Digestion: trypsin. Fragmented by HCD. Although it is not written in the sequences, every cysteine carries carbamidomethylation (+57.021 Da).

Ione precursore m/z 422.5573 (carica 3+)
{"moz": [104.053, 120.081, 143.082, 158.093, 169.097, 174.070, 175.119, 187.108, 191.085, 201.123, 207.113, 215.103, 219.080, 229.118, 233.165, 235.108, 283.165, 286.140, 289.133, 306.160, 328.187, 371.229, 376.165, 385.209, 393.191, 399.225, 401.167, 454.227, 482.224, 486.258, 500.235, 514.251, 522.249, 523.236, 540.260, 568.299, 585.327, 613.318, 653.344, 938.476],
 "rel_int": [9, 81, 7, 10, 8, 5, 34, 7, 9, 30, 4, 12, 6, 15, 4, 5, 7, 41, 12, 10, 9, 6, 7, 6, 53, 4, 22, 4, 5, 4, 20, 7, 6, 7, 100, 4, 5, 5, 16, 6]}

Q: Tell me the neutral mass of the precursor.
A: 1264.650 Da, i.e. (m/z − 1.00728) × 3.

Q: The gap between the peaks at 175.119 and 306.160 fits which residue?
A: The gap comes to 131.041. The residue that fits is methionine (M), residue mass 131.040.

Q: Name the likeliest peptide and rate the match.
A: VDIGDILFSMR
Probability: 0.99

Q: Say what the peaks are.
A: M immonium (104.053), F immonium (120.081), y1-NH3 (158.093), y1 (175.119), a2 (187.108), internal SM-CO (191.085), internal DI-CO (201.123), internal FS-CO (207.113), b2 (215.103), internal SM (219.080), internal DI (229.118), internal FS (235.108), internal DIG (286.140), y2-NH3 (289.133), y2 (306.160), b3 (328.187), y3-NH3 (376.165), b4 (385.209), y3 (393.191), internal IGDI (399.225), internal DIGD (401.167), b5-H2O (482.224), b5 (500.235), y4-H2O (522.249), y4-NH3 (523.236), y4 (540.260), a6 (585.327), b6 (613.318), y5 (653.344), y8 (938.476)

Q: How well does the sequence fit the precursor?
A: Theoretical m/z = 422.5568, thus error = +1.2 ppm.

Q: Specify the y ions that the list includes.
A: y1, y2, y3, y4, y5 and y8.

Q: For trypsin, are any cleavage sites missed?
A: Missed sites: 0.